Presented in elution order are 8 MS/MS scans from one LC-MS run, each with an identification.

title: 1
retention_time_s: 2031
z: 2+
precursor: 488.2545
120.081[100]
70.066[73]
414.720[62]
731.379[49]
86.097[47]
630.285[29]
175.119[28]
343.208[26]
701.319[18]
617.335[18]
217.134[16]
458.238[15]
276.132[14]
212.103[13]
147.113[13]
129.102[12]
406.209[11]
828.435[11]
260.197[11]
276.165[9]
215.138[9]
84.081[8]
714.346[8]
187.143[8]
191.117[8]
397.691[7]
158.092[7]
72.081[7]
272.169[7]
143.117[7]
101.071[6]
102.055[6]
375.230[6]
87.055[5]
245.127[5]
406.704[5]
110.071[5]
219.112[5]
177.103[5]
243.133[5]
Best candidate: FPNQNVTR - 99%
Mods: none | Share of listed intensity explained: 62% | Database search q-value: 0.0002
Ions assigned: imm. P (70.066), imm. V (72.081), imm. N (87.055), imm. Q (101.071), imm. F (120.081), y1-NH3 (158.092), y1 (175.119), int(PN) (212.103), a2 (217.134), b2 (245.127), y2 (276.165), y3 (375.230), y7-NH3²⁺ (406.209), y7²⁺ (414.720), y5 (617.335), y6-NH3 (714.346), y6 (731.379), y7 (828.435)

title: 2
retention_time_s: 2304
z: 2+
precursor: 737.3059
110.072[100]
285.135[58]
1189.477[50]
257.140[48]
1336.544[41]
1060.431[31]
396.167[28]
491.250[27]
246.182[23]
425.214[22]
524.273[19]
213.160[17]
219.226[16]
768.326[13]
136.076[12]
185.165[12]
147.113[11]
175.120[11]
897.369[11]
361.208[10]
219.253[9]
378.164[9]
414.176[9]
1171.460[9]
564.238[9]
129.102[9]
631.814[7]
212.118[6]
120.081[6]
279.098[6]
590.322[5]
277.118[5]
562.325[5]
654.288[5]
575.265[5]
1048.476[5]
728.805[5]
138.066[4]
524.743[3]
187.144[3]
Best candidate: HFEYENNDYSR - 99%
Mods: none | Share of listed intensity explained: 68% | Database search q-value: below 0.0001
Ions assigned: imm. H (110.072), imm. F (120.081), imm. Y (136.076), y1 (175.120), a2 (257.140), int(FE) (277.118), int(DY) (279.098), b2 (285.135), b3-H2O (396.167), b3 (414.176), y3 (425.214), y5 (654.288), y6 (768.326), y7 (897.369), y8 (1060.431), y9-H2O (1171.460), y9 (1189.477), y10 (1336.544)

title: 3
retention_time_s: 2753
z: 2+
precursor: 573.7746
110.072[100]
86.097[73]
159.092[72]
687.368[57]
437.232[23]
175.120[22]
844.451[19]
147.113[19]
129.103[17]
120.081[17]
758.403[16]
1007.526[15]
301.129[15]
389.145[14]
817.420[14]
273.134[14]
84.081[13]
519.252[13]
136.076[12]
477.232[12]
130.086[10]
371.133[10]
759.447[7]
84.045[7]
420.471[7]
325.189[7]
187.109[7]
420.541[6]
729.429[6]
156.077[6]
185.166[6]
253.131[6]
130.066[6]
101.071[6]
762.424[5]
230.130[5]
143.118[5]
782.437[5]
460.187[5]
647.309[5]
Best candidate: SDWAPLNESK - 90%
Mods: none | Share of listed intensity explained: 48% | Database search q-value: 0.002
Ions assigned: imm. E-H2O (84.045), imm. K-NH3 (84.081), imm. L/I (86.097), y1-H2O (129.103), y1-NH3 (130.086), y1 (147.113), imm. W (159.092), int(PLN) (325.189), b3-H2O (371.133), b3 (389.145), b4 (460.187), y4 (477.232), y6 (687.368), y7 (758.403)

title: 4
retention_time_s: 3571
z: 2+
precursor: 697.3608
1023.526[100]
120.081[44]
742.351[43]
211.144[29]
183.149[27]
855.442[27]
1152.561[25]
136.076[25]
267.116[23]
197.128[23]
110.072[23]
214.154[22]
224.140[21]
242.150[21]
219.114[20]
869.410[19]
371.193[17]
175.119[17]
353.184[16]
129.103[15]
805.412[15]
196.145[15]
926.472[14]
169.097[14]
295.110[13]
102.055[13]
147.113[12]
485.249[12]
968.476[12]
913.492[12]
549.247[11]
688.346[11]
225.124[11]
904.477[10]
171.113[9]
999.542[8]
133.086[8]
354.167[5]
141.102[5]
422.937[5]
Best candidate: QLEPALGAEYFR - 99%
Mods: none | Share of listed intensity explained: 60% | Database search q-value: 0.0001
Ions assigned: imm. E (102.055), imm. F (120.081), imm. Y (136.076), int(PA-CO) (141.102), int(PA) (169.097), int(LG) (171.113), y1 (175.119), a2 (214.154), b2-H2O (224.140), b2-NH3 (225.124), b2 (242.150), b3-H2O (353.184), b3-NH3 (354.167), b3 (371.193), y3 (485.249), y6 (742.351), y7 (855.442), y8 (926.472), y9 (1023.526), y10 (1152.561)

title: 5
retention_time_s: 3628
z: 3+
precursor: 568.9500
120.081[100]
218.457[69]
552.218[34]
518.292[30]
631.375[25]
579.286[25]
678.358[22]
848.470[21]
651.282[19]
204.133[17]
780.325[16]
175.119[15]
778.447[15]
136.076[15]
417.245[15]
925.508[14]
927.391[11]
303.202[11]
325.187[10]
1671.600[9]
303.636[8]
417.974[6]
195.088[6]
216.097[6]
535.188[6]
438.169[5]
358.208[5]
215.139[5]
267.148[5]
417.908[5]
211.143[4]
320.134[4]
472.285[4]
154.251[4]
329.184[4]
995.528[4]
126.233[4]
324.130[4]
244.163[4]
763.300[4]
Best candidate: GHENNVEFFLTNVGK - 99%
Mods: none | Share of listed intensity explained: 59% | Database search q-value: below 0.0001
Ions assigned: imm. F (120.081), b2 (195.088), y2 (204.133), int(LT) (215.139), int(TN) (216.097), y3 (303.202), b3 (324.130), int(LTN) (329.184), y4 (417.245), b4 (438.169), y5 (518.292), b5-NH3 (535.188), b5 (552.218), y6 (631.375), b6 (651.282), b7-NH3 (763.300), y7 (778.447), b7 (780.325), y8 (925.508), b8 (927.391)

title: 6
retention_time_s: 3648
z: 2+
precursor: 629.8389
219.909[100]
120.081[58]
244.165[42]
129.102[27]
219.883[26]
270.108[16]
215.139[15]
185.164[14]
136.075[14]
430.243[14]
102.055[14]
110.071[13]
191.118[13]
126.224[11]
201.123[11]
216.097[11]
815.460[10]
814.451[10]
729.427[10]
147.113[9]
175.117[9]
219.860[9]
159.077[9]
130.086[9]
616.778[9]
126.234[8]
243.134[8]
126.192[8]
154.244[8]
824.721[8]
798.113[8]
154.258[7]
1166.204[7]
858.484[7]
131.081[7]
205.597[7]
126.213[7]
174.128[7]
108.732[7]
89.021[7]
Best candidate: ASELESVIWPK - 99%
Mods: none | Share of listed intensity explained: 27% | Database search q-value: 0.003
Ions assigned: imm. E (102.055), y1-H2O (129.102), y1-NH3 (130.086), a2 (131.081), y1 (147.113), b2 (159.077), y2 (244.165), b3-H2O (270.108), y3 (430.243), y6 (729.427), y7 (858.484)

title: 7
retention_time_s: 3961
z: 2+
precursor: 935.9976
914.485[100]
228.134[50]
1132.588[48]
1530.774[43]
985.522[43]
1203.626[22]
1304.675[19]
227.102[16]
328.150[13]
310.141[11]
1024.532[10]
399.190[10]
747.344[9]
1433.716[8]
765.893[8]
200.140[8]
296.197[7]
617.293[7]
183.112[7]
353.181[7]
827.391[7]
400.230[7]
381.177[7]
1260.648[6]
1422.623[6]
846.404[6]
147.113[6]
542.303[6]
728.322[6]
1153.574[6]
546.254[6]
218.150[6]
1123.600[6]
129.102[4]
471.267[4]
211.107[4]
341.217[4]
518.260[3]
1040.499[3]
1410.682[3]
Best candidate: LNLPETAFAPQFAAGPAR - 99%
Mods: none | Share of listed intensity explained: 79% | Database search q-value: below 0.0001
Ions assigned: a2 (200.140), b2-NH3 (211.107), int(PE) (227.102), b2 (228.134), int(PET-H2O) (310.141), int(PET) (328.150), b3 (341.217), int(PETA) (399.190), y4 (400.230), y5 (471.267), y6 (542.303), int(PETAF) (546.254), int(PETAFA) (617.293), y15²⁺ (765.893), y9 (914.485), y10 (985.522), y11 (1132.588), y12 (1203.626), y13 (1304.675), y14 (1433.716), y15 (1530.774)

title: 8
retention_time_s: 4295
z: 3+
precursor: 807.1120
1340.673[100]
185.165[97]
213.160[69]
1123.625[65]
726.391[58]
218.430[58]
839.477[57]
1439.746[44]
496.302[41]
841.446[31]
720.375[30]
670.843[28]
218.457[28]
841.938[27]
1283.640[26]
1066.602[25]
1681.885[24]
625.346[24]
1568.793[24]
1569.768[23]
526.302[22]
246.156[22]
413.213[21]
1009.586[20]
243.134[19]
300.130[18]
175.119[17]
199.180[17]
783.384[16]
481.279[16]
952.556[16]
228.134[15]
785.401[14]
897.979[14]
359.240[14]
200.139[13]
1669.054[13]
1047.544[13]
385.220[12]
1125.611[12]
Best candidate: VLLGQNILEVGC[Carbamidomethyl]GGGLLTEHLAR - 99%
Mods: carbamidomethylation on C12 | Share of listed intensity explained: 79% | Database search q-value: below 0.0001
Ions assigned: y1 (175.119), a2 (185.165), int(NI-CO) (200.139), b2 (213.160), int(NI) (228.134), int(LE) (243.134), y2 (246.156), int(GQN) (300.130), y3 (359.240), int(LGQN) (413.213), y4 (496.302), y5 (625.346), y13²⁺ (670.843), y14²⁺ (720.375), y6 (726.391), y7 (839.477), y16²⁺ (841.446), y17²⁺ (897.979), y8 (952.556), y9 (1009.586), y20²⁺ (1047.544), y10 (1066.602), y11 (1123.625), y12 (1283.640), y13 (1340.673), y14 (1439.746), y15 (1568.793), y16 (1681.885)

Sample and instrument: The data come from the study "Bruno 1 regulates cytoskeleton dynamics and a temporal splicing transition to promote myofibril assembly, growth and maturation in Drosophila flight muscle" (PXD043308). Source species: Drosophila melanogaster. Experimental condition: material: flight muscle. For digestion, trypsin was used. Instrument = Q Exactive HF; fragmentation = HCD.